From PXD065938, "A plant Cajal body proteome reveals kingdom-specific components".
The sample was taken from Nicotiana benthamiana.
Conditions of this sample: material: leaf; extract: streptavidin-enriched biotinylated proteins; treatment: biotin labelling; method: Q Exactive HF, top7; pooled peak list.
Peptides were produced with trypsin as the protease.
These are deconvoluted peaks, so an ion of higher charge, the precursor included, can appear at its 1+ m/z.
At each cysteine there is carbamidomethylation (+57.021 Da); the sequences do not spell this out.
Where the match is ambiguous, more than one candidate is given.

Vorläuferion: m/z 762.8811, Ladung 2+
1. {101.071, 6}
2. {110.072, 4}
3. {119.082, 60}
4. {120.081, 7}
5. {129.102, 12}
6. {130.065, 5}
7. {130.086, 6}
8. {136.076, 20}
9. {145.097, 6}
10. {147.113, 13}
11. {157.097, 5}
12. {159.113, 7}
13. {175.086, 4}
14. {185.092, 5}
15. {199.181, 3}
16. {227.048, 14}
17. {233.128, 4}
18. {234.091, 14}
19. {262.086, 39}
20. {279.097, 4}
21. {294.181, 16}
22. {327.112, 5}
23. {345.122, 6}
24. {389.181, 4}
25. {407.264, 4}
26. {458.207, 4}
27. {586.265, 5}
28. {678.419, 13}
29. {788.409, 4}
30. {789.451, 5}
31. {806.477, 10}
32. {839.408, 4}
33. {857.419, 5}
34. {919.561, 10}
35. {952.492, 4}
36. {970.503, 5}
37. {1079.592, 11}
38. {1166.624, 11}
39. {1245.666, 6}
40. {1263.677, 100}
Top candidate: TCPSCLQGTLIFK (99%)
Elemental formula: C66H109N17O20S2; Calculated mass: 1523.7476 Da; Intensity explained: 67%; Backbone bonds with an ion: 9 of 12; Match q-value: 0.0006; Residues the ladder does not order: T1-C2, G8-L10
Labelled peaks: 101.071 imm. Q | 120.081 imm. F | 129.102 y1-H2O | 130.086 y1-NH3 | 147.113 y1 | 157.097 internal-PS-CO | 185.092 internal-PS | 234.091 a2 | 262.086 b2 | 294.181 y2 | 327.112 internal-CPS-H2O | 345.122 internal-CPS | 407.264 y3 | 458.207 internal-PSCL | 586.265 internal-PSCLQ | 678.419 y6 | 789.451 y7-NH3 | 806.477 y7 | 919.561 y8 | 1079.592 y9 | 1166.624 y10 | 1245.666 y11-H2O | 1263.677 y11